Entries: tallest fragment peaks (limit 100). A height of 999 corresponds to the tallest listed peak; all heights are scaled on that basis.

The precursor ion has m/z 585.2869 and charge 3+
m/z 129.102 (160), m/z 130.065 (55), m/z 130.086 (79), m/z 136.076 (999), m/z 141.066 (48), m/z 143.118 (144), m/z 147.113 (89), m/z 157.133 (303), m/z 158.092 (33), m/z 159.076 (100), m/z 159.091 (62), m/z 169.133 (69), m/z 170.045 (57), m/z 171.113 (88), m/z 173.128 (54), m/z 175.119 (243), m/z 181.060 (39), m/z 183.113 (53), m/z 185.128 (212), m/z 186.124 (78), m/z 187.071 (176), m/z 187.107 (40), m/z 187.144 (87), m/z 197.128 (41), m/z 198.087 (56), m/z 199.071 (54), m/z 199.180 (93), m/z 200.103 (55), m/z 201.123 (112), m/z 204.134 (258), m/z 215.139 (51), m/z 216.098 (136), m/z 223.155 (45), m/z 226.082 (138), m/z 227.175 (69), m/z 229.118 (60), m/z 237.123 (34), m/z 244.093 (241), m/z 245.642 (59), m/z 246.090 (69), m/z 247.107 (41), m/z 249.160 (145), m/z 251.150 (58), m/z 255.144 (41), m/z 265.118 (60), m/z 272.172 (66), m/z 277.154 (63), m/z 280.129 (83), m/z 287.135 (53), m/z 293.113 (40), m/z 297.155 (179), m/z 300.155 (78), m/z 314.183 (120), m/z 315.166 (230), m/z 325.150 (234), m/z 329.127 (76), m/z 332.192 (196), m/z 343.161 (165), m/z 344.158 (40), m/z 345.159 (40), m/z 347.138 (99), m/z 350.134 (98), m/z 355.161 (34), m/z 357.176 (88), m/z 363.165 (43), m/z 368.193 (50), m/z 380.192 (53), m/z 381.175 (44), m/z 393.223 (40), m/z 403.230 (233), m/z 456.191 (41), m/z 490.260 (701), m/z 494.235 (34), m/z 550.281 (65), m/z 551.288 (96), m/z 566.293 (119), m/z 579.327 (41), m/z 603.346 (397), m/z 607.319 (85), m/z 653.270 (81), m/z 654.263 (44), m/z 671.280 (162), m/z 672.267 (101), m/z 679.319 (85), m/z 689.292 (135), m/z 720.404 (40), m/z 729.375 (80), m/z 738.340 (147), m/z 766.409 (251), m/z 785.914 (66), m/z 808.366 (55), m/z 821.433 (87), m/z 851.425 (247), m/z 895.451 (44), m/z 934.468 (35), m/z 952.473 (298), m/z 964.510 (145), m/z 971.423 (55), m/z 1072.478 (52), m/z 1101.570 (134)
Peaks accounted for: 147.113 is y1+ +K, 204.134 is y2+ +G, 332.192 is y3+ +Q, 403.230 is y4+ +A, 490.260 is y5+ +S, 603.346 is y6+ +L, 766.409 is y7+ +Y, 895.451 is y8+ +E, 952.473 is y9+ +G, 244.093 is b2+ +EN, 343.161 is b3+ +V, 689.292 is b6+ +MNT, 129.102 is y1-H2O+, 130.086 is y1-NH3+, 186.124 is y2-H2O+, 187.107 is y2-NH3+, 314.183 is y3-H2O+, 237.123 is y5-NH3++, 934.468 is y9-H2O+, 226.082 is b2-H2O+, 325.150 is b3-H2O+, 456.191 is b4-H2O+, 671.280 is b6-H2O+, 672.267 is b6-NH3+, 216.098 is a2+, 315.166 is a3+, 141.066 is internal SA-H2O, 143.118 is internal LG-CO, 159.076 is internal SA, 171.113 is internal LG, 173.128 is internal LS-CO, 183.113 is internal LS-H2O, 187.071 is internal GE, 187.144 is internal TL-CO, 197.128 is internal TL-H2O, 200.103 is internal AQ, 201.123 is internal LS, 215.139 is internal TL, 246.090 is internal MN, 249.160 is internal YL-CO, 265.118 is internal EY-CO, 277.154 is internal YL, 287.135 is internal SAQ, 293.113 is internal EY, 300.155 is internal LGE, 329.127 is internal MNT-H2O, 344.158 is internal SAQG, 345.159 is internal NVM, 347.138 is internal MNT, 350.134 is internal GEY, 136.076 is imm(Y)
Peptide call: ENVMNTLGEYLSAQGK (prob. 0.99)
Modifications: none
Molecular formula: C74H120N20O27S
Calculated monoisotopic mass: 1752.8352 Da
Mass error: +2.1 ppm
Share of listed intensity explained: 65%
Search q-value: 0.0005
Precursor neutral mass: 1752.839 Da

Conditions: The digesting enzyme was trypsin. Fragmentation was carried out by HCD, with Q Exactive as the instrument.